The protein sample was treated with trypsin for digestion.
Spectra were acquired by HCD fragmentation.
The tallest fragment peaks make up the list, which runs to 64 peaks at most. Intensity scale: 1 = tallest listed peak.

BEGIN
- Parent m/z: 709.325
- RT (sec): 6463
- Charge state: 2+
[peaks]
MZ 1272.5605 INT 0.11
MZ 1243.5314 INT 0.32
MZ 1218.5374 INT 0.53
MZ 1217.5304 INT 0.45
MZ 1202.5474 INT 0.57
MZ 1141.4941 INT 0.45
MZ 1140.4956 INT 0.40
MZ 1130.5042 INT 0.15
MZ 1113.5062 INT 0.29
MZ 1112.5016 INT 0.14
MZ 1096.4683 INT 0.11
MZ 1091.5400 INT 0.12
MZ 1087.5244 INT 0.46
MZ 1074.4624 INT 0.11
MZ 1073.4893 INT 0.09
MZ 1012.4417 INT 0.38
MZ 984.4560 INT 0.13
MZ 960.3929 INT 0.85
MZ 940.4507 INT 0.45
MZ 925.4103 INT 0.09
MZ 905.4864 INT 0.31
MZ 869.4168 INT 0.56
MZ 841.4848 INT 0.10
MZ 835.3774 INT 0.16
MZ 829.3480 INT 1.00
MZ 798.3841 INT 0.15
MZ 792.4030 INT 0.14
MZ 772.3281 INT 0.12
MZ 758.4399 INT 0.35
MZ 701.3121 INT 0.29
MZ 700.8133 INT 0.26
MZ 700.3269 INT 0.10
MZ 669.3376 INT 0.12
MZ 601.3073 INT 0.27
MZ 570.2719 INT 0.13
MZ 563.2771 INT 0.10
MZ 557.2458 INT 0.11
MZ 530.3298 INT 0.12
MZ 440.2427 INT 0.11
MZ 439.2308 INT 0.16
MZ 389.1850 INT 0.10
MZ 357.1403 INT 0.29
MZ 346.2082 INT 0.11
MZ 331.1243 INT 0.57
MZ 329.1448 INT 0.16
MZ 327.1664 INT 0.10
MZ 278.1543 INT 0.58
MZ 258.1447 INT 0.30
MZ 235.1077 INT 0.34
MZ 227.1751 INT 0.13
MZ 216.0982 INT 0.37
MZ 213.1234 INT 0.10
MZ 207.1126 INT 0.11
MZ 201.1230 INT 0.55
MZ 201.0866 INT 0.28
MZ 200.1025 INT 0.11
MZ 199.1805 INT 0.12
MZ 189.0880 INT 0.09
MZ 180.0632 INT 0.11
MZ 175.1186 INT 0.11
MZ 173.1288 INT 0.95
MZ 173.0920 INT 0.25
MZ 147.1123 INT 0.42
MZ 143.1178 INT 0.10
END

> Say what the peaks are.
y1 +R at 175.1186, y3 +YT at 439.2308, y6 +SMD at 772.3281, y7 +G at 829.3480, y8 +M at 960.3929, y10 +GL at 1130.5042, y11 +S at 1217.5304, b2 +SI at 201.1230, b12 at 1243.5314, y10-NH3^2 at 557.2458, b4-H2O at 327.1664, a2 at 173.1288, precursor-H2O^2 at 700.3269, precursor-NH3^2 at 700.8133, internal-ISG at 258.1447, internal-SGLM at 389.1850, precursor-NH3^2 isotope at 701.3121, y11 isotope at 1218.5374

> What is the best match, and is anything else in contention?
SISGLMGSMDYTR - 99%

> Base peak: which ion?
At m/z 829.3480: y7, corresponding to the last 7 residues (GSMDYTR), charge 1+.